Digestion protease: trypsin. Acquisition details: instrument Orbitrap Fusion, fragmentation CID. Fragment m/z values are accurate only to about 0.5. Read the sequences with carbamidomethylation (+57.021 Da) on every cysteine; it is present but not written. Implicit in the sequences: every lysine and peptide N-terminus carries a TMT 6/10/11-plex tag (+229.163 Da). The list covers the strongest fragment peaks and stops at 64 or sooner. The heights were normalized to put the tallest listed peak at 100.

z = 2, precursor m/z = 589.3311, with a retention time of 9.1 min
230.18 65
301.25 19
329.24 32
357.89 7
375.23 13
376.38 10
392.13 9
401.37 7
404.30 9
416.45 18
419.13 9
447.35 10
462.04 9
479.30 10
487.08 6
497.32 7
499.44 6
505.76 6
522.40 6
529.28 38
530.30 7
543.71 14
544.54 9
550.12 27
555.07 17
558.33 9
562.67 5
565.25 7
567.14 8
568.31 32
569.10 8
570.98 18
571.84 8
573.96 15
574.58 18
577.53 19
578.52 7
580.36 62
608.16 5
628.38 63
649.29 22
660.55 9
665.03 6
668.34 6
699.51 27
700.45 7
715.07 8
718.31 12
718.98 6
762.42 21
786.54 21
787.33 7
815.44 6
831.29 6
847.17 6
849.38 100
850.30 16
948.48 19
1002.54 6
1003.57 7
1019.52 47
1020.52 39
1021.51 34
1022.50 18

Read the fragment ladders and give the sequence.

Precursor record: m/z 589.3311 | charge 2+ | neutral mass 1176.648 Da.

We read the y series from the C-terminus, starting from water plus a proton (19.018):
y(n) 392.13: +373.11 = a gap (residues unknown)
y(n) 479.30: +87.17 = S
y(n) 550.12: +70.82 = A
y(n) 649.29: +99.17 = V
y(n) 762.42: +113.13 = L/I
y(n) 849.38: +86.96 = S
Between the last y ion and the whole peptide (MH+): 328.27 = V with the terminal +229.16

b ladder, starting at 1.007 for a proton, read from the N-terminus:
b1 329.24: +328.23 = V with the terminal +229.16
b3 529.28: +200.04 = a gap, perhaps A + E, or L/I + S, or T + V
b4 628.38: +99.10 = V
b5 699.51: +71.13 = A
b6 786.54: +87.03 = S
b8 1003.57: +217.03 = a gap, perhaps C(+57.02) + G
From the last b ion up to MH+ less water: 156.07 = R

Putting the steps together: VSLVAS[gap 217.03]R. This is not a full sequence. L = Leu or Ile.

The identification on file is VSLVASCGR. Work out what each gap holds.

217.03: C[Carbamidomethyl]G, 217.052 by calculation
The whole peptide comes to 1176.649 Da, against 1176.648 measured.

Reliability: secure
Annotation: 301.25 is a1, 329.24 is b1, 375.23 is y3-NH3, 392.13 is y3, 479.30 is y4, 529.28 is b3, 530.30 is b3 isotope, 550.12 is y5, 580.36 is p-H2O^2, 628.38 is b4, 649.29 is y6, 699.51 is b5, 700.45 is b5 isotope, 762.42 is y7, 786.54 is b6, 849.38 is y8, 850.30 is y8 isotope, 1003.57 is b8